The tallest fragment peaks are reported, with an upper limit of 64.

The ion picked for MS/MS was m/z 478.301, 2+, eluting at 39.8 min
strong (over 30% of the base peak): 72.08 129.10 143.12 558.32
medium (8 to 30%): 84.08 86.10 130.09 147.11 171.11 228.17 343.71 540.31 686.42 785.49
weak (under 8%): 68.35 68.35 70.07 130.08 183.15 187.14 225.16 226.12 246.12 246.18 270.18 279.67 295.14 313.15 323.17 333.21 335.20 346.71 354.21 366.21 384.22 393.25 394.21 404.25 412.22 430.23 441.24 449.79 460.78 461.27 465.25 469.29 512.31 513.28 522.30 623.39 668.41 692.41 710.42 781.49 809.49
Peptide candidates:
  GLVKPGGSLK: very strong
PTMs: none
Molecular formula: C43H78N12O12
Cleavages seen: 7 of 9
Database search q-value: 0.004
Termini: one end was not made by the enzyme
Order not fixed by the main ion series: G7-L9
Peak annotations: [(129.10, "y1-H2O"), (558.32, "y6"), (72.08, "imm. V"), (143.12, "a2"), (147.11, "y1"), (171.11, "b2"), (686.42, "y7"), (228.17, "internal-VK"), (130.09, "y1-NH3"), (84.08, "imm. K-NH3"), (785.49, "y8"), (343.71, "y7^2+"), (540.31, "y6-H2O"), (86.10, "imm. L/I"), (270.18, "b3"), (412.22, "internal-PGGSL"), (393.25, "y8^2+"), (461.27, "y5"), (70.07, "imm. P"), (809.49, "b9"), (449.79, "y9^2+"), (668.41, "y7-H2O"), (469.29, "p-H2O^2+"), (279.67, "y6^2+"), (335.20, "y7-NH3^2+"), (404.25, "y4"), (781.49, "a9")]

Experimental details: Species listed for the study: Homo sapiens and Mus musculus. Proteolysis: trypsin. Measurements were performed with Q Exactive as the instrument.